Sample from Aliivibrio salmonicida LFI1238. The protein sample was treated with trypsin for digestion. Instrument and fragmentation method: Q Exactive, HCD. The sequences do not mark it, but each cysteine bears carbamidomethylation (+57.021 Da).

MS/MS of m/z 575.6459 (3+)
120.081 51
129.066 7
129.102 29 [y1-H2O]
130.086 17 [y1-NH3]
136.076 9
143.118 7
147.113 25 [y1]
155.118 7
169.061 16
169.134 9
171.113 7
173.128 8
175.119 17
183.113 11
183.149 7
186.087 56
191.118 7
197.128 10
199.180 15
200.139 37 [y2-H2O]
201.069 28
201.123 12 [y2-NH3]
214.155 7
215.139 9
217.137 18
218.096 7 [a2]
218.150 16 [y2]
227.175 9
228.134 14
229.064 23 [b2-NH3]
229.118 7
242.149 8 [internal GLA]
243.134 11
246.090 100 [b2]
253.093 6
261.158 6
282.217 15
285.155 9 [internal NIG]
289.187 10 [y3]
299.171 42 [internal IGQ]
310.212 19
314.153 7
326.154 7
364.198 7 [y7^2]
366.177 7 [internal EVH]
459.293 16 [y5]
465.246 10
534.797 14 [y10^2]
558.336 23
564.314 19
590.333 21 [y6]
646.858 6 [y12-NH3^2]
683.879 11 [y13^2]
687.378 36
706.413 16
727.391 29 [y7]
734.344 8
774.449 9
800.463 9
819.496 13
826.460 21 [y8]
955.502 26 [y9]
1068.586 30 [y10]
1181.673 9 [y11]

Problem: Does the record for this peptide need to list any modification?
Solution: No modification to report.

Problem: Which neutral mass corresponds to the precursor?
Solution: It comes to 1723.916 Da, via (m/z − 1.00728) × 3.

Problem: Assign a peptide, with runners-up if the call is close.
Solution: MNIGQILEVHMGLAAK (very high, 99%)

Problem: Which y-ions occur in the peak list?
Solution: y1, y2, y3, y5, y6, y7, y8, y9, y10, y11 and y13.

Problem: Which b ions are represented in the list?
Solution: b2.

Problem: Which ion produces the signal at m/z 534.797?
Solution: m/z 534.797 is due to y10^2, that is, the last 10 residues (LEVHMGLAAK), charge 2+.